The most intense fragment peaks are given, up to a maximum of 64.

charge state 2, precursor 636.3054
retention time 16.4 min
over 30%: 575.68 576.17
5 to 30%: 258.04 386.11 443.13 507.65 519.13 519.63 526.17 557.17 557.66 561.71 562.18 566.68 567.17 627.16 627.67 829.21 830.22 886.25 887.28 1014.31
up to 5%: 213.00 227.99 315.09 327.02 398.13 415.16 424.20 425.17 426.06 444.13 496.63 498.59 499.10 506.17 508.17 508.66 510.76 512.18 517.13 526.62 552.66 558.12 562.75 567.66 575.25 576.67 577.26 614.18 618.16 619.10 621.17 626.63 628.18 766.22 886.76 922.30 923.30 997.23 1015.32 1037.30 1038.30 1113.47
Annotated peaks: y4 = 506.17 | y7 +PPE = 829.21 | y8 +G = 886.25 | y9 +Q = 1014.31 | y9++ = 507.65 | y10++ +V = 557.17 | b3 +SAV = 258.04 | b4 +Q = 386.11 | b5 +G = 443.13 | b8 +PPE = 766.22 | b9 +R = 922.30 | b10 +D = 1037.30 | b10++ = 519.13 | b11++ +L = 575.68 | b5-H2O = 425.17 | b11-H2O++ = 566.68 | p-H2O++ = 627.16 | b5 isotope = 444.13 | y7 isotope = 830.22 | y9 isotope = 1015.32 | b10 isotope = 1038.30
What it could be: {"SAVQGPPERDLC": 0.99}
Modifications: none; Formula: C52H86N16O19S; Monoisotopic mass: 1270.5976 Da; Share of listed intensity explained: 57%; Cleavages seen: 8 of 11; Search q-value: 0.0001; Observed mass: 1270.596 Da; Termini: one end was not made by the enzyme

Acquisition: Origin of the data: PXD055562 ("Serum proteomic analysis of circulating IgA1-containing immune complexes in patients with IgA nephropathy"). Organism of origin: Homo sapiens. Proteolytic enzyme: trypsin. MS instrument: LTQ Orbitrap Velos | fragmentation: CID. MS2 resolution: low (0.5 m/z tolerance).